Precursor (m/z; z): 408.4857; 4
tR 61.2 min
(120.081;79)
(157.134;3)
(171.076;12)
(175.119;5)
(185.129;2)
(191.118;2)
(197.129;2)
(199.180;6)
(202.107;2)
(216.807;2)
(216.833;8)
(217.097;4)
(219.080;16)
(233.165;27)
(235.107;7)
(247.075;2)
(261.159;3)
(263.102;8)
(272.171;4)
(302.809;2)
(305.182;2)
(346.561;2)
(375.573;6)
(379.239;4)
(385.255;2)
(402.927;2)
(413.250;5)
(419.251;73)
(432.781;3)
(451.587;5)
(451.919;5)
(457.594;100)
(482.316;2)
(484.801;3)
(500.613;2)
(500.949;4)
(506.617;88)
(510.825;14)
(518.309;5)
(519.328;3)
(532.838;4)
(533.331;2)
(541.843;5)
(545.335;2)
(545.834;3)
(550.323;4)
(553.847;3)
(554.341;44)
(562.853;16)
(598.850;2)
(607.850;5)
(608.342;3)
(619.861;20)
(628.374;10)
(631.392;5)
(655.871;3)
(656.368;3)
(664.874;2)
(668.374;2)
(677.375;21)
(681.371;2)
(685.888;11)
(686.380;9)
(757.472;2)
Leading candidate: LFDMSGVRLARLPR
Chance of being right: 99%
Modified residues: none; Chemical formula: C72H123N23O18S; Matched intensity: 80%; Cleavages seen: 8 of 13; Protein's organism: Mus musculus; Neutral mass: 1629.914 Da
Peak identities: 120.081 [imm. F] | 157.134 [internal LA-28] | 175.119 [y1] | 185.129 [internal LA] | 219.080 [internal MS] | 233.165 [a2] | 235.107 [internal FD-28] | 247.075 [internal DM] | 261.159 [b2] | 263.102 [internal FD] | 272.171 [y2] | 346.561 [y9^3] | 375.573 [y10^3] | 385.255 [y3] | 419.251 [y11^3] | 432.781 [y7-17^2] | 457.594 [y12^3] | 482.316 [y8-17^2] | 506.617 [y13^3] | 510.825 [y9-17^2] | 553.847 [y10-18^2] | 554.341 [y10-17^2] | 562.853 [y10^2] | 619.861 [y11-17^2] | 628.374 [y11^2] | 677.375 [y12-17^2] | 685.888 [y12^2]

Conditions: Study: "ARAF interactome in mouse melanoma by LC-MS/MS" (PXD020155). Sample: Mus musculus. The sample: strain: NRAS-mutated mouse melanoma cells; material: cultured melanoma cells; medium: HAM F-12 with 10% fetal bovine serum; extract: anti-ARAF immunoprecipitation, on-bead tryptic digest. Digestion: trypsin. Run on Q Exactive HF-X, fragmented with HCD.